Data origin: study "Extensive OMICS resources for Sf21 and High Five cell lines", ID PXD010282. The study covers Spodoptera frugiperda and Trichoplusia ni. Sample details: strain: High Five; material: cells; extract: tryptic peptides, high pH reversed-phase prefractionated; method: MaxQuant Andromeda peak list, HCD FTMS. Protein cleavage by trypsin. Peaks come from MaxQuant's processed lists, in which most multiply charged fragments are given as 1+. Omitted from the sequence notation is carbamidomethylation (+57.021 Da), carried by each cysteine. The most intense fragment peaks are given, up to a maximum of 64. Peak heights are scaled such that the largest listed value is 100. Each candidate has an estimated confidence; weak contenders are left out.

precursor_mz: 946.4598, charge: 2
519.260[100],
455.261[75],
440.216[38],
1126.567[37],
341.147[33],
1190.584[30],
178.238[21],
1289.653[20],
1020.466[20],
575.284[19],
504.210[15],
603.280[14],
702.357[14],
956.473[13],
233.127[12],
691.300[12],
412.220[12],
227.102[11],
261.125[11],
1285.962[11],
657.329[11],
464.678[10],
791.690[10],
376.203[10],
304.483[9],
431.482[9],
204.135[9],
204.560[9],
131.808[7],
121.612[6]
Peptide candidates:
1. YPENVVGIELSGDPM[Oxidation]AGK (90%)
Calculated mass: 1890.9033 Da
Explained intensity: 73%
Bond coverage: 8 of 17
Measured neutral mass: 1890.905 Da
Residues the ladder does not order: Y1-P2, E3-N4, G7-I8, E9-S11, G12-D13, P14-A16, G17-K18
Matched peaks:
y2: 204.135
y5: 519.260
y7: 691.300
y10: 1020.466
y12: 1190.584
y13: 1289.653
b2: 261.125
b4: 504.210
b5: 603.280
b6: 702.357
y5-CH4SO: 455.261
y10-CH4SO: 956.473
a2: 233.127
a5: 575.284
internal-PE: 227.102
internal-PEN: 341.147
internal-PENV: 440.216